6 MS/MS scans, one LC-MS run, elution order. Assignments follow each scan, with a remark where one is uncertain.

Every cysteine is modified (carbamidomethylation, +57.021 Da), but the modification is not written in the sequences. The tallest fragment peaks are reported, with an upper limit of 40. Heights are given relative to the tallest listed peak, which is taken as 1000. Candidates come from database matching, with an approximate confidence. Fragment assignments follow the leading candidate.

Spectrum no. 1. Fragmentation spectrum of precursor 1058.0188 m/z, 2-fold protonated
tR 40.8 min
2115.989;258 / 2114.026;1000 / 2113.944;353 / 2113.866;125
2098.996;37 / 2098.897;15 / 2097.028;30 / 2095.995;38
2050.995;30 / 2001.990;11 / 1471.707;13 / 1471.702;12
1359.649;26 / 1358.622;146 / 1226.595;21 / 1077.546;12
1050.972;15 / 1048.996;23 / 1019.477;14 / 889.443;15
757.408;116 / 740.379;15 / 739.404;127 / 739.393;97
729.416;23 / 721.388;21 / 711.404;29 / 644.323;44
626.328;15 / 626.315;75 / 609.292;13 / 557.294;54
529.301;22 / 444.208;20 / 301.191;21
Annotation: 1358.622 y13 | 739.404 b8-H2O | 757.408 b8 | 626.315 b7-H2O | 557.294 b6 | 644.323 b7 | 729.416 a8 | 529.301 a6 | 1226.595 b12 | 444.208 b5 | 889.443 y9 | 1471.707 y14
Proposed sequence: SGIGEISIPENEPGSSIM(ox)PGK
How sure: fairly high
Intensity explained: 23% | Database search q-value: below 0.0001 | Organism: Chryseobacterium nematophagum | Neutral mass: 2114.023 Da

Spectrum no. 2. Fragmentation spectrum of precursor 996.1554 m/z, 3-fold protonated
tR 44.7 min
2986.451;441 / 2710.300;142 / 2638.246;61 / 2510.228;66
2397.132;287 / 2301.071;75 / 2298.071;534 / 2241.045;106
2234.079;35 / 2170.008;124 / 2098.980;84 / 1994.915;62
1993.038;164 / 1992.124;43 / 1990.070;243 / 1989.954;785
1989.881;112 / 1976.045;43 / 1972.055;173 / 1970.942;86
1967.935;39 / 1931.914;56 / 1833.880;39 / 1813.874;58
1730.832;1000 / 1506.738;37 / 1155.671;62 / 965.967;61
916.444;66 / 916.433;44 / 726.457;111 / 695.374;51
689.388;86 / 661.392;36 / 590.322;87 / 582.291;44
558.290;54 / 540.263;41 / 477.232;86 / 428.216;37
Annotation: 2298.071 y23 | 2986.451 p | 2397.132 y24 | 2710.300 y27 | 2170.008 y21 | 2241.045 y22 | 590.322 b5 | 477.232 b4 | 689.388 b6 | 2098.980 y20 | 2510.228 y25 | 1967.935 y19 | 661.392 a6 | 2234.079 y23-CH4SO
Proposed sequence: IYAELVGAAMTADAYHM(ox)TAPHPDGVGAIK
How sure: fairly high
Intensity explained: 37% | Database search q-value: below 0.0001 | Organism: Chryseobacterium nematophagum | Neutral mass: 2985.444 Da

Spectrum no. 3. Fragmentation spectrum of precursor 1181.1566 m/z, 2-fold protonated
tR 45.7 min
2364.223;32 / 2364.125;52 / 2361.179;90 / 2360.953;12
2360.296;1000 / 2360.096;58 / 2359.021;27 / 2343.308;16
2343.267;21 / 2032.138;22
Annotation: nothing assigned
Proposed sequence: NTLPHLSELALGGTAVGTGLNTPK
How sure: low
Neutral mass: 2360.299 Da

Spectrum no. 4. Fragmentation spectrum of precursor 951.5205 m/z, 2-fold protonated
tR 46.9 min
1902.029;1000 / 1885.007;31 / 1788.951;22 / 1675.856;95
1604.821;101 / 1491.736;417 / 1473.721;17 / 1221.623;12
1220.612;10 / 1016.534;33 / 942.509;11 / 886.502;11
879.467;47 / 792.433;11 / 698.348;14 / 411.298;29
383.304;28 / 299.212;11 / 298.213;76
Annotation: 1902.029 p | 1491.736 y14 | 1604.821 y15 | 1675.856 y16 | 298.213 b3 | 879.467 y8 | 1016.534 y9 | 411.298 b4 | 383.304 a4 | 1788.951 y17 | 1473.721 y14-H2O | 1221.623 y11 isotope | 942.509 p-H2O++ | 886.502 b9 | 792.433 y7 | 1220.612 y11
Proposed sequence: IIALPSSGFHSNGFSLVR
How sure: fairly high
Intensity explained: 97% | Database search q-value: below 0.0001 | Organism: Chryseobacterium nematophagum | Neutral mass: 1901.026 Da

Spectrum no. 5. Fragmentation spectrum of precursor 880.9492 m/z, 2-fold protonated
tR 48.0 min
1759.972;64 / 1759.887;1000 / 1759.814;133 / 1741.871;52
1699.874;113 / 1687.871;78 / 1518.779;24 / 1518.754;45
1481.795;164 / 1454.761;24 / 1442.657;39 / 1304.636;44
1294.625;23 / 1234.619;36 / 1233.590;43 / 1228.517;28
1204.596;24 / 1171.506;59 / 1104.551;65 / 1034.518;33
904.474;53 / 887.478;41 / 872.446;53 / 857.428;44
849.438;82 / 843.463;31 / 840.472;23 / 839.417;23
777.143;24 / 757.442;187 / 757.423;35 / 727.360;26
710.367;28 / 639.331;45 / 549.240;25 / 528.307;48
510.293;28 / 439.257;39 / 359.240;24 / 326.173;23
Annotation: 757.442 y7 | 1104.551 y10 | 904.474 y8 | 872.446 p-NH3++ | 528.307 b5 | 639.331 b6-H2O | 1518.754 y14 | 1304.636 y12 | 857.428 b8 | 1233.590 y11 | 439.257 b4-H2O | 710.367 b7-H2O | 510.293 b5-H2O | 359.240 y3 | 1454.761 y14-CH4SO | 326.173 b3-H2O | 839.417 b8-H2O | 840.472 y8-CH4SO
Proposed sequence: EITLAEAEM(ox)PGLMAIR
How sure: fairly high
Intensity explained: 28% | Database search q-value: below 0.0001 | Organism: Chryseobacterium nematophagum | Neutral mass: 1759.884 Da

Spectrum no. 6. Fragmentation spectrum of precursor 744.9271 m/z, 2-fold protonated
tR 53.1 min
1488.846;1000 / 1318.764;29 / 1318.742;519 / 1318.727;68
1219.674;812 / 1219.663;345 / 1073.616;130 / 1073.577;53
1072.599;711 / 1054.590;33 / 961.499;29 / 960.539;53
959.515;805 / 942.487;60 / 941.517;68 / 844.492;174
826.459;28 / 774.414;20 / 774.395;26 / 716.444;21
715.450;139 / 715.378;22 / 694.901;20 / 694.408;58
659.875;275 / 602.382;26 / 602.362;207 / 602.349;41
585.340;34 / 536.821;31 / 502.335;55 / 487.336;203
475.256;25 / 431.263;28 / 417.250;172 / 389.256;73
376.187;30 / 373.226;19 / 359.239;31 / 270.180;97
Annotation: 1488.846 p | 959.515 y8 | 1072.599 y9 | 1318.742 y11 | 1219.663 y10 | 659.875 y11++ | 602.362 y5 | 487.336 y4 | 844.492 y7 | 417.250 b4 | 715.450 y6 | 270.180 b3 | 389.256 a4 | 941.517 y8-H2O | 942.487 y8-NH3 | 585.340 y5-NH3 | 1054.590 y9-H2O | 359.239 y3 | 376.187 int(FID) | 774.395 b7 | 475.256 int(VFID)
Proposed sequence: GIVFIDEIDKIAR
How sure: high
Intensity explained: 76% | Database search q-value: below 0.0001 | Organism: Chryseobacterium nematophagum | Neutral mass: 1487.840 Da

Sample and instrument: The sample is from Chryseobacterium nematophagum. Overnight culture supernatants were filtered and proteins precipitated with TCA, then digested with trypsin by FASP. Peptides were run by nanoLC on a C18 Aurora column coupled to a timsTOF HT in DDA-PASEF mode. Experimental condition: material: culture supernatant (secreted proteins); time: overnight culture; extract: TCA precipitation. Protease: trypsin. Instrument for these spectra: timsTOF HT.